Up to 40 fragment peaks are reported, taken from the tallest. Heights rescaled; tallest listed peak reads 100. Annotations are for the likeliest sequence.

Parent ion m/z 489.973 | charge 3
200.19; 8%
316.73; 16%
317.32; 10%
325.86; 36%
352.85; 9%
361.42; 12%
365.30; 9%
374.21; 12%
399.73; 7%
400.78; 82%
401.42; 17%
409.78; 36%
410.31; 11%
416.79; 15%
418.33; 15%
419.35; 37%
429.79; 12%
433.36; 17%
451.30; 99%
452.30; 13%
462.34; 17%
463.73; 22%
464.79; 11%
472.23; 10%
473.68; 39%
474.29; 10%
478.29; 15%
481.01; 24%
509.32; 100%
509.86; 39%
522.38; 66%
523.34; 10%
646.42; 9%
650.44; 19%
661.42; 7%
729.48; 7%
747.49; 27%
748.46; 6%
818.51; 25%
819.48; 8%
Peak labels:
451.30,y1 +K[+304.2071]
522.38,y2 +A
650.44,y3 +Q
325.86,y3 2+
361.42,y4 2+ +A
418.33,b1 +[+304.2071]-L
646.42,b3 +DL
747.49,b4 +T
374.21,b4 2+
818.51,b5 +A
409.78,b5 2+
473.68,b6 2+ +Q
509.32,b7 2+ +A
433.36,y1-H2O
729.48,b4-H2O
365.30,b4-H2O 2+
400.78,b5-H2O 2+
452.30,y1 13C
523.34,y2 13C
748.46,b4 13C
819.48,b5 13C
Putative peptide: [+304.2071]-LDLTAQAK[+304.2071]
How sure: 99%
Backbone bonds with an ion: 6 of 7; From protein: Alkaline phosphatase (KY5_2288c, A0A291Q712); Protein positions: 396-403; Organism: Streptomyces formicae; Precursor neutral mass: 1466.897 Da

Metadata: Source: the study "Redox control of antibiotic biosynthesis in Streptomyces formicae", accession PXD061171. Sampled organism(s): Streptomyces formicae. Sample details: material: whole-cell biomass; medium: SFM agar; time: 5 days growth. Protease: trypsin. The measurements used Orbitrap Eclipse as the mass spectrometer and CID for fragmentation. Expect fragment mass errors of up to 0.5 m/z.